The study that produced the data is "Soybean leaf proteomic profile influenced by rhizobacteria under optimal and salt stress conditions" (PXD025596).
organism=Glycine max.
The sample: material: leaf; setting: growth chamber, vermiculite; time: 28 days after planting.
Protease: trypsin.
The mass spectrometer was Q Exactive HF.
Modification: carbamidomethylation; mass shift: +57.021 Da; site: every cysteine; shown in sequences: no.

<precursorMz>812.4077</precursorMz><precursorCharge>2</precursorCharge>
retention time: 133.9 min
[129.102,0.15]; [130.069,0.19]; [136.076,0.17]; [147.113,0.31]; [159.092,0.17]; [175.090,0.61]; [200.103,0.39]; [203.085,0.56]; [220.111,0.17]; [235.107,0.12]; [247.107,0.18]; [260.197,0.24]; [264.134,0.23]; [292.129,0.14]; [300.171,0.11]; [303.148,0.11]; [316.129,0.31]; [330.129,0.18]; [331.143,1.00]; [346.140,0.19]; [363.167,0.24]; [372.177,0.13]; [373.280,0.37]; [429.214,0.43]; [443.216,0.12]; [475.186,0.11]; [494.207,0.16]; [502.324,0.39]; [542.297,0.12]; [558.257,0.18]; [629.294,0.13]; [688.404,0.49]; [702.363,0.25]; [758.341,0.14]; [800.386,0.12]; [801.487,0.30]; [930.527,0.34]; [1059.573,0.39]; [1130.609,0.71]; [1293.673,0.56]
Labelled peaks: {"y1-H2O+": 129.102, "imm. Y": 136.076, "y1+": 147.113, "imm. W": 159.092, "a2+": 175.090, "int. AQ": 200.103, "b2+": 203.085, "int. YA": 235.107, "y2+": 260.197, "int. QY-CO": 264.134, "int. QY": 292.129, "int. LW": 300.171, "a3+": 303.148, "int. WE": 316.129, "int. AEE": 330.129, "b3+": 331.143, "int. AQY": 363.167, "int. EEL": 372.177, "y3+": 373.280, "int. ELW": 429.214, "int. AEEL": 443.216, "b4+": 494.207, "y4+": 502.324, "int. LWEL": 542.297, "int. EELW": 558.257, "y5+": 688.404, "y11-H2O++": 702.363, "y6+": 801.487, "y7+": 930.527, "y8+": 1059.573, "y9+": 1130.609, "y10+": 1293.673}
Best candidate: MAQYAEELWELLK (secure, 99%)
Mods: none | Molecular formula: C75H114N16O22S | Monoisotopic mass: 1622.8014 Da | Error: -0.4 ppm | Matched intensity: 89% | Backbone bonds with an ion: 11 of 12 | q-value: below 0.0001 | Precursor neutral mass: 1622.801 Da | Order taken from the database: M1-A2